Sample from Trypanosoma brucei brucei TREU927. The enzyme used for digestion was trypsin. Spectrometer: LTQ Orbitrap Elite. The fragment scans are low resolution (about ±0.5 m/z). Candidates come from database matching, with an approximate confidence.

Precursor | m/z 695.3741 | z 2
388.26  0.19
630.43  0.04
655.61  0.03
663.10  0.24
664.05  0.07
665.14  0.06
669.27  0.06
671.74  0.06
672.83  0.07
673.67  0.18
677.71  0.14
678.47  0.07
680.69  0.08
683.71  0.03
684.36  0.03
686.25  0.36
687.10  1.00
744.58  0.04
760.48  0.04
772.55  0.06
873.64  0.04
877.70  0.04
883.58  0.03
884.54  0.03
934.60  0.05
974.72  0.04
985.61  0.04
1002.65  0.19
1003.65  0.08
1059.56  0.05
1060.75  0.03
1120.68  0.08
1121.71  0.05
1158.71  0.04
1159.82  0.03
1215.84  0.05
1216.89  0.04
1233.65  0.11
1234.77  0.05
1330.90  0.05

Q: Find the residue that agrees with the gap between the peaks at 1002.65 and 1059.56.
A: Observed 56.91, residue mass 57.02, matched to glycine (G).

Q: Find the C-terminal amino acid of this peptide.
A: It is arginine (R).

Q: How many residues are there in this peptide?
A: Its length is 14 residues.

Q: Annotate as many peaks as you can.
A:
388.26  y4
760.48  y8
934.60  y10 +SS
1120.68  y12 +SV
1233.65  y13 +I
630.43  b6
772.55  b8 +AA
873.64  b9 +T
1002.65  b10 +E
1059.56  b11 +G
1158.71  b12 +V
684.36  b7-NH3
985.61  b10-NH3
744.58  a8
974.72  a10
686.25  p-H2O^2+
1003.65  b10 isotope
1060.75  b11 isotope
1121.71  y12 isotope
1159.82  b12 isotope
1234.77  y13 isotope

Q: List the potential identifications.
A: RISVSSAATEGVGR
Match probability: 99%
Runners-up: nothing close